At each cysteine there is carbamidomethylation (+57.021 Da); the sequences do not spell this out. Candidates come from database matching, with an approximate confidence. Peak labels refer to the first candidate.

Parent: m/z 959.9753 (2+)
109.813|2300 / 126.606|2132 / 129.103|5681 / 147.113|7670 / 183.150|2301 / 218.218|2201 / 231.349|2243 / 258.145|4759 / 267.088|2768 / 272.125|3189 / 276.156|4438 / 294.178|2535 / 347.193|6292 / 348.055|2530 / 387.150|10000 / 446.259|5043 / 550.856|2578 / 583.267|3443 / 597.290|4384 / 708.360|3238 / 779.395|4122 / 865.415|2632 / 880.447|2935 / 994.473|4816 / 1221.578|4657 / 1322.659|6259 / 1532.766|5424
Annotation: 129.103 [a1]; 147.113 [y1]; 258.145 [y2-18]; 272.125 [b2]; 276.156 [y2]; 347.193 [y3]; 387.150 [b3]; 446.259 [y4]; 597.290 [b5]; 708.360 [y6]; 779.395 [y7]; 880.447 [y8]; 994.473 [y9]; 1322.659 [y12]
Best match: [Formyl]-KDDPLTNLNTAFDVAEK
Confidence in the match: highly likely
Chemical formula: C83H131N21O31
Calculated monoisotopic mass: 1917.9320 Da
Bonds covered: 11 of 16
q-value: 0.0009
Organism: Homo sapiens
Stretches of unproven order: K1-D2, P4-L5, T6-L8, F12-D13

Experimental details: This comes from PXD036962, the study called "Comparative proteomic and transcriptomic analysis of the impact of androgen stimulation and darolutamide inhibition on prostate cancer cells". The sample comes from Homo sapiens. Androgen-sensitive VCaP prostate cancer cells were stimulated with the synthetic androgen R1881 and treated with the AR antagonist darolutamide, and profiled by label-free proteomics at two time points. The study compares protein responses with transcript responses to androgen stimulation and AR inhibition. Sample details: strain: VCaP; material: prostate cancer cell line. The proteins were cleaved with trypsin. Data were collected with HCD fragmentation on Q Exactive Plus.